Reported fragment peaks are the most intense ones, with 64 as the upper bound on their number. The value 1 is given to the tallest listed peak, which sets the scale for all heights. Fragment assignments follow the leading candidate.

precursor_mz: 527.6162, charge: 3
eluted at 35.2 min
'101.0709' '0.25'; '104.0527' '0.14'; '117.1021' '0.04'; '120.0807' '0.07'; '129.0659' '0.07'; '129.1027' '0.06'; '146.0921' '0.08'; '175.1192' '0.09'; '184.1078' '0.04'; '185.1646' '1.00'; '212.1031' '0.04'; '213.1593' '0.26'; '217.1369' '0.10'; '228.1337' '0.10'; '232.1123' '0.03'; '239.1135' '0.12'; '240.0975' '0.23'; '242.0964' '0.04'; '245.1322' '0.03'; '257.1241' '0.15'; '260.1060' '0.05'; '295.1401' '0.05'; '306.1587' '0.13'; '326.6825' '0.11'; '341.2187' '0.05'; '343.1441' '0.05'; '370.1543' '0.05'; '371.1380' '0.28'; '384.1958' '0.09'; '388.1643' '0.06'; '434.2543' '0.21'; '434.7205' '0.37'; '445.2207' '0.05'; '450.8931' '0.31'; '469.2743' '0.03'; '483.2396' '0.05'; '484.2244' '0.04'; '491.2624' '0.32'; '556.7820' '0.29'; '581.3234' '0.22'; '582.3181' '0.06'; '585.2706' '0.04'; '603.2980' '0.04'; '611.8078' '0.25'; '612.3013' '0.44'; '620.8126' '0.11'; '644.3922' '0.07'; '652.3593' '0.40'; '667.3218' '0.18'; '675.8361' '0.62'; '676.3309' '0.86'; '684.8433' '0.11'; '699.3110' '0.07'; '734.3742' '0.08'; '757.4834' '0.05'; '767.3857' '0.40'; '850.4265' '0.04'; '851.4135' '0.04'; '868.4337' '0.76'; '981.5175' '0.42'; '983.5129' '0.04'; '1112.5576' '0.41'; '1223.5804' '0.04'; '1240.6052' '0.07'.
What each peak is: 175.1192 = y1 +R; 306.1587 = y2 +M; 434.2543 = y3 +K; 581.3234 = y4 +F; 652.3593 = y5 +A; 326.6825 = y5^2; 767.3857 = y6 +D; 384.1958 = y6^2; 868.4337 = y7 +T; 434.7205 = y7^2; 981.5175 = y8 +L; 491.2624 = y8^2; 1112.5576 = y9 +M; 556.7820 = y9^2; 1240.6052 = y10 +Q; 620.8126 = y10^2; 684.8433 = y11^2 +Q; 734.3742 = y12^2 +V; 213.1593 = b2 +LV; 341.2187 = b3 +Q; 469.2743 = b4 +Q; 850.4265 = y7-18; 851.4135 = y7-17; 1223.5804 = y10-17; 611.8078 = y10-18^2; 612.3013 = y10-17^2; 675.8361 = y11-18^2; 676.3309 = y11-17^2; 185.1646 = a2; 217.1369 = int(ML-28); 228.1337 = int(VQ); 232.1123 = int(QM-28); 245.1322 = int(ML); 257.1241 = int(QQ); 260.1060 = int(QM); 388.1643 = int(QQM); 101.0709 = imm. Q; 104.0527 = imm. M; 120.0807 = imm. F
Peptide matches:
#1 LVQQMLTDAFKMR (secure, 99%)
PTMs: none
Monoisotopic mass: 1579.8215 Da
Precursor error: +3.4 ppm
Bond coverage: 12 of 12
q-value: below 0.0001
Protein match: Type II secretion system protein E (Amuc_1586, B2ULL9)
Location: 163-175
Measured neutral mass: 1579.827 Da

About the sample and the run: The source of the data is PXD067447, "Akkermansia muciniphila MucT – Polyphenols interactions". Species sampled: Akkermansia muciniphila ATCC BAA-835. Experimental condition: strain: MucT (ATCC BAA-835); material: cells; medium: basal medium; treatment: vehicle control; time: 21 h. Digestion protease: trypsin. The mass spectrometer used was Orbitrap Exploris 480, with HCD as the fragmentation method.